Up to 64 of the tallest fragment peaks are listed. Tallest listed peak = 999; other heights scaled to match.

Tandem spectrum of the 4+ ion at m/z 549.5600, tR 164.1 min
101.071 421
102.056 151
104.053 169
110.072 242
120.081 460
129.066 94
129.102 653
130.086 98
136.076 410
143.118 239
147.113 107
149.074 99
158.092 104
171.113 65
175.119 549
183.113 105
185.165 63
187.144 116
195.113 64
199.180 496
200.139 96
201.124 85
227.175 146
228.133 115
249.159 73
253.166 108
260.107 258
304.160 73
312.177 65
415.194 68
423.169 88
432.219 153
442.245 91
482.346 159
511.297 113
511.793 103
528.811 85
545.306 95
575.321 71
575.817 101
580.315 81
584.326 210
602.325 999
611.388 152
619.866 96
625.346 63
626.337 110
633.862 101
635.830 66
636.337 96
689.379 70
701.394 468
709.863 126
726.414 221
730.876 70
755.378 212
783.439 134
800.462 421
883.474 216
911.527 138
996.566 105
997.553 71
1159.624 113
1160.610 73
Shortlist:
#1 LRVLEDGKQQVQ[+0.9840]VVGLQER | 55%
#2 LRVLEDGKQQVQVVGLQER via the M+1 peak | 45%
Fragment annotation under the best match: immonium Q = 101.071 | immonium E = 102.056 | internal GL-CO = 143.118 | y1-NH3 = 158.092 | internal GL = 171.113 | y1 = 175.119 | internal QV-CO = 200.139 | internal QV = 228.133 | b2-NH3 = 253.166 | y2 = 304.160 | y3-NH3 = 415.194 | y3 = 432.219 | b4 = 482.346 | b9-H2O(2+) = 511.297 | y4 = 545.306 | b10-H2O(2+) = 575.321 | b10-NH3(2+) = 575.817 | b10(2+) = 584.326 | y5 = 602.325 | b5 = 611.388 | b11-NH3(2+) = 625.346 | b11(2+) = 633.862 | b12-H2O(2+) = 689.379 | y6 = 701.394 | b6 = 726.414 | b7 = 783.439 | y7 = 800.462 | b8 = 911.527

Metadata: Species of origin: Homo sapiens. The sample: material: peripheral blood mononuclear cells; treatment: inflammatory stimulation; extract: nuclear proteins; method: Q Exactive LC-MS/MS. The protein sample was treated with trypsin for digestion. Method used for fragmentation: HCD.